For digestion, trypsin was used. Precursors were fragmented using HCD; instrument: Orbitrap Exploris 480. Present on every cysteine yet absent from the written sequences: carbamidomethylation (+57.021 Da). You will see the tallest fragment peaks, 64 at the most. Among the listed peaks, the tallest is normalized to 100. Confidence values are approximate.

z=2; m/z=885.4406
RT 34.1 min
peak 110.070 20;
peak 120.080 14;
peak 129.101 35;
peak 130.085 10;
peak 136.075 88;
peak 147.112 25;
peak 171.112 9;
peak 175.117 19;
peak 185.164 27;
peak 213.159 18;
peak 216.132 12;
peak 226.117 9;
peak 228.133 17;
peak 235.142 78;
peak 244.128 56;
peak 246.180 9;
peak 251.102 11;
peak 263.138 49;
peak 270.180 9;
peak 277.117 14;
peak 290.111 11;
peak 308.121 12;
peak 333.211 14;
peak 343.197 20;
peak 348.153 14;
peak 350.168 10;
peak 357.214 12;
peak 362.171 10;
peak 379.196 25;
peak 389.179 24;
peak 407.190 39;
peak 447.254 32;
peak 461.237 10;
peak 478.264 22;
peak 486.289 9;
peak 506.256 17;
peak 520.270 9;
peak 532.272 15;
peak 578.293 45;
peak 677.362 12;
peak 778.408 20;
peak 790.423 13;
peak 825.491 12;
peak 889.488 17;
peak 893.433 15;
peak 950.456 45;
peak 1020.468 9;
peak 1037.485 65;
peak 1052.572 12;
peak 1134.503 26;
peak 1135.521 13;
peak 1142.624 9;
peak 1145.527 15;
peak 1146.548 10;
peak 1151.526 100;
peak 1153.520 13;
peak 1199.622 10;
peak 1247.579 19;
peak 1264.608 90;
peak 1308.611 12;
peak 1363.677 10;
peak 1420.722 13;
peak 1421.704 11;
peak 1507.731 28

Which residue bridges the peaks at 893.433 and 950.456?
Gap 57.023: glycine (G), residue mass 57.021.

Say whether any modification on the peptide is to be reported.
No reportable modification.

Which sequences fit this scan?
VYSGVLNSGDTVMNSVK - very strong

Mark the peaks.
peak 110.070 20 ?;
peak 120.080 14 ?;
peak 129.101 35 y1-H2O+;
peak 130.085 10 y1-NH3+;
peak 136.075 88 imm Y;
peak 147.112 25 y1+;
peak 171.112 9 ?;
peak 175.117 19 ?;
peak 185.164 27 VL-CO internal;
peak 213.159 18 VL internal;
peak 216.132 12 ?;
peak 226.117 9 SGV-H2O internal;
peak 228.133 17 LN internal;
peak 235.142 78 a2+;
peak 244.128 56 SGV internal;
peak 246.180 9 y2+;
peak 251.102 11 YS internal;
peak 263.138 49 b2+;
peak 270.180 9 GVL internal;
peak 277.117 14 ?;
peak 290.111 11 YSG-H2O internal;
peak 308.121 12 YSG internal;
peak 333.211 14 y3+;
peak 343.197 20 ?;
peak 348.153 14 ?;
peak 350.168 10 b3+;
peak 357.214 12 SGVL internal;
peak 362.171 10 ?;
peak 379.196 25 a4+;
peak 389.179 24 b4-H2O+;
peak 407.190 39 b4+;
peak 447.254 32 y4+;
peak 461.237 10 ?;
peak 478.264 22 a5+;
peak 486.289 9 ?;
peak 506.256 17 b5+;
peak 520.270 9 ?;
peak 532.272 15 ?;
peak 578.293 45 y5+;
peak 677.362 12 y6+;
peak 778.408 20 y7+;
peak 790.423 13 ?;
peak 825.491 12 ?;
peak 889.488 17 ?;
peak 893.433 15 y8+;
peak 950.456 45 y9+;
peak 1020.468 9 y10-NH3+;
peak 1037.485 65 y10+;
peak 1052.572 12 ?;
peak 1134.503 26 y11-NH3+;
peak 1135.521 13 ?;
peak 1142.624 9 ?;
peak 1145.527 15 ?;
peak 1146.548 10 ?;
peak 1151.526 100 y11+;
peak 1153.520 13 ?;
peak 1199.622 10 ?;
peak 1247.579 19 y12-NH3+;
peak 1264.608 90 y12+;
peak 1308.611 12 ?;
peak 1363.677 10 y13+;
peak 1420.722 13 ?;
peak 1421.704 11 ?;
peak 1507.731 28 y15+

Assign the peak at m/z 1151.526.
m/z 1151.526 represents y11+, namely the last 11 residues (NSGDTVMNSVK), charge 1+.